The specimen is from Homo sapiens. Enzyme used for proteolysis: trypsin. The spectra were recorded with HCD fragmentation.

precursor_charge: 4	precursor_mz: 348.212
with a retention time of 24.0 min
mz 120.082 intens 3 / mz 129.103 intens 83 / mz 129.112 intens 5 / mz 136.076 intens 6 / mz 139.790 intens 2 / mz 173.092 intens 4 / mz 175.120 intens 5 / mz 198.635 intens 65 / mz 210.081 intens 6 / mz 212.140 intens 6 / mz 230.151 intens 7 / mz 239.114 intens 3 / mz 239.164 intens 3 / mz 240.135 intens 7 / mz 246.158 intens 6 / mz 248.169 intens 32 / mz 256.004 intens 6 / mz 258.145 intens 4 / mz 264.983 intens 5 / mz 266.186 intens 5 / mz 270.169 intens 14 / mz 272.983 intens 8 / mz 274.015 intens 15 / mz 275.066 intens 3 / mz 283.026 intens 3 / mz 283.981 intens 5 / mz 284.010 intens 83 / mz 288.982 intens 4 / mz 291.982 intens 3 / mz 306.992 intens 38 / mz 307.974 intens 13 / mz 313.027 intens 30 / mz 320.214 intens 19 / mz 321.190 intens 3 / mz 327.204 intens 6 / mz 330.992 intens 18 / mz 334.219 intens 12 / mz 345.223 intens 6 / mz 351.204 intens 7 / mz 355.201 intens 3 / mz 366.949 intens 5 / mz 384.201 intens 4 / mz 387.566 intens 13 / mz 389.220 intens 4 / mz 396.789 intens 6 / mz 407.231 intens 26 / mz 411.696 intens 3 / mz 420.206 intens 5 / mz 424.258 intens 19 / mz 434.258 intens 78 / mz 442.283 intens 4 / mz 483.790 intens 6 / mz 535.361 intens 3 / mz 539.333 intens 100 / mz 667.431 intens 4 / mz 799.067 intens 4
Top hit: TKPPVAEKPPVAR
Est. probability: 0.99
PTMs: none; Monoisotopic mass: 1388.8140 Da; Source protein: NHS-like protein 2 (NHSL2, Q5HYW2); Residues: 867-879
Peak labels: 175.120 -> y1, 212.140 -> b2-H2O, 230.151 -> b2, 246.158 -> y2, 270.169 -> y5 2+, 327.204 -> b3, 334.219 -> y6 2+, 345.223 -> y3, 355.201 -> int EKP, 387.566 -> y11 3+, 407.231 -> b4-NH3, 424.258 -> b4, 434.258 -> y8 2+, 442.283 -> y4, 483.790 -> y9 2+, 539.333 -> y5, 667.431 -> y6